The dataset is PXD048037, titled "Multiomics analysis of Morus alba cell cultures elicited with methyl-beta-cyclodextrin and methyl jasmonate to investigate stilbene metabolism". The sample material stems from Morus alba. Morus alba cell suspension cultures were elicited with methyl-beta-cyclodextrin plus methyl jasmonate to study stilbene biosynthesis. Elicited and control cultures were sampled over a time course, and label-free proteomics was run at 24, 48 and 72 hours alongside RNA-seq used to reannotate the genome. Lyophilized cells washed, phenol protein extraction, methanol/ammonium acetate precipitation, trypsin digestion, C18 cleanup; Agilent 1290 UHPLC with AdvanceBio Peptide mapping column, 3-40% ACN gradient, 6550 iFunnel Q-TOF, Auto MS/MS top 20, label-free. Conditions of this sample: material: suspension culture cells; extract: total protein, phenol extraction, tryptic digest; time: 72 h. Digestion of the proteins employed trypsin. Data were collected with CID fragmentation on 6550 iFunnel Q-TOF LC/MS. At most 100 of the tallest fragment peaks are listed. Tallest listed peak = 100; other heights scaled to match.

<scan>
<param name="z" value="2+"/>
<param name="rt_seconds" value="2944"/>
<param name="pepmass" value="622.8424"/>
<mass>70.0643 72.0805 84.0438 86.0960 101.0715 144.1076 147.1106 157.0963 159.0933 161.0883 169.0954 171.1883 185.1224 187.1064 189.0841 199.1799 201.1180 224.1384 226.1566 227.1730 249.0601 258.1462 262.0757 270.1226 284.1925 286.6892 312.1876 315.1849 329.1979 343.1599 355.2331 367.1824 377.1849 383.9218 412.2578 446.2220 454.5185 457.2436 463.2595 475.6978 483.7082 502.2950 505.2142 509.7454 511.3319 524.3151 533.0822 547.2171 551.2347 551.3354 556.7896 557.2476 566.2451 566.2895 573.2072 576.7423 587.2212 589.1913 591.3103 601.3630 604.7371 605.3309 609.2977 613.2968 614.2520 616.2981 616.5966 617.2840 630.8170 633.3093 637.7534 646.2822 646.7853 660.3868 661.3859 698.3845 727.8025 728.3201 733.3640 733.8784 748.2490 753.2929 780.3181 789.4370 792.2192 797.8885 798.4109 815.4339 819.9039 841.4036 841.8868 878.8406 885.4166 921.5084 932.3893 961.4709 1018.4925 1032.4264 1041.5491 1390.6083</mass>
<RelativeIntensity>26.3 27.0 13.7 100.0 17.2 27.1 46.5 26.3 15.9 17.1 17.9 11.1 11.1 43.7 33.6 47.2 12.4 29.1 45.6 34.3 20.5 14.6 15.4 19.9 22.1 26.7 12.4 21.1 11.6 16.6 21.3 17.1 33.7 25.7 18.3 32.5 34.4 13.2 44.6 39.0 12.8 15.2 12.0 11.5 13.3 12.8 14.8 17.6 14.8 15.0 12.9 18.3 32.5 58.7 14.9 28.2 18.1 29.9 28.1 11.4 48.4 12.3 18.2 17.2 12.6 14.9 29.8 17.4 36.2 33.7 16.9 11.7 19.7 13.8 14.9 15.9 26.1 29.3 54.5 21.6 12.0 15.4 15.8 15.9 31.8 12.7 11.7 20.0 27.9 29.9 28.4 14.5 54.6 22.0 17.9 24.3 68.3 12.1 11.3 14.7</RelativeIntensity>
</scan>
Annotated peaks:
- Imm-V, 72.0805
- Imm-E-18, 84.0438
- Imm-L/I, 86.0960
- y1, 147.1106
- y2-17, 187.1064
- a2, 199.1799
- b2, 227.1730
- b3, 284.1925
- internal EVN, 343.1599
- b4, 355.2331
- y5, 502.2950
- y10^2+, 509.7454
- y11^2+, 566.2895
- y6, 601.3630
- y9, 961.4709
- y10, 1018.4925
- b10, 1041.5491
Leading candidate: LLGAC(cam)EVNALGK
Posterior probability: 0.90
PTMs: carbamidomethylation on C5 | Calculated monoisotopic mass: 1243.6595 Da | Bond coverage: 8 of 11 | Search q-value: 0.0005 | Precursor neutral mass: 1243.670 Da